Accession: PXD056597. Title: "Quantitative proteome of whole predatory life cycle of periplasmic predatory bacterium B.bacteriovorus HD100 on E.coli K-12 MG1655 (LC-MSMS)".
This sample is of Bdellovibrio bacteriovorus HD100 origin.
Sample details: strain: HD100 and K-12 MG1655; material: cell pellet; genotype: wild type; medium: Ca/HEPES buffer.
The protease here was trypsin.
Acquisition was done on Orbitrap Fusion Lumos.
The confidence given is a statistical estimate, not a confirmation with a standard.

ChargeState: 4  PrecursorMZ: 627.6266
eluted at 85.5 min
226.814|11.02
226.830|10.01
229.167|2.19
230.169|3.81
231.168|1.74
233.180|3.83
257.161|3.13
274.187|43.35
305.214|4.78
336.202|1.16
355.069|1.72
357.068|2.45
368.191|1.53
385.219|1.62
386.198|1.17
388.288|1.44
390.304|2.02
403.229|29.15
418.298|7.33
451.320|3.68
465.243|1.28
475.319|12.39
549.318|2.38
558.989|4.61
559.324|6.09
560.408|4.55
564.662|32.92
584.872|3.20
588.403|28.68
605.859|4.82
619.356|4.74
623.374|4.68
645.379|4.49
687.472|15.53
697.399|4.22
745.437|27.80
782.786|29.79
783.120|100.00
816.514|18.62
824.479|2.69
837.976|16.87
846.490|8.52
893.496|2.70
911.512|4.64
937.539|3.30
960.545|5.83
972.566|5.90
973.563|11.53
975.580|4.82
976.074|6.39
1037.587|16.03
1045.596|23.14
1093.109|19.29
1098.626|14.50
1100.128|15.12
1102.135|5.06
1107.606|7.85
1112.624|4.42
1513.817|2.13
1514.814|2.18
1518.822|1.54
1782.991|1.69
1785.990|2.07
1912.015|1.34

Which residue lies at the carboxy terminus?
Arginine, i.e. R.

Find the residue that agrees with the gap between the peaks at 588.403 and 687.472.
Observed difference: 99.069. Matching residue: valine (V). Residue mass: 99.068.

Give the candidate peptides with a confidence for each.
(tmtpro)-LGLVEPVRELFK(tmtpro)DEVR (secure, 99%)

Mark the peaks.
y2-NH3+ = 257.161, y2+ = 274.187, cleaved tag = 305.214, y3-H2O+ = 385.219, y3-NH3+ = 386.198, a1+ = 390.304, y3+ = 403.229, b1+ = 418.298, b2+ = 475.319, y6++ = 549.318, a3+ = 560.408, y11+++ = 564.662, b8++ = 584.872, b3+ = 588.403, y7++ = 605.859, parent-NH3++++ = 623.374, b4+ = 687.472, y15+++ = 697.399, b14+++ = 745.437, b5+ = 816.514, y11-NH3++ = 837.976, y11++ = 846.490, y13++ = 960.545, y15++ = 1045.596

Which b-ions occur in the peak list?
b1, b2, b3, b4, b5, b8 and b14.

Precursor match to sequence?
Using the theoretical m/z of 627.6265, one obtains an error of +0.2 ppm.

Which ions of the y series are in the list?
y2, y3, y6, y7, y11, y13 and y15.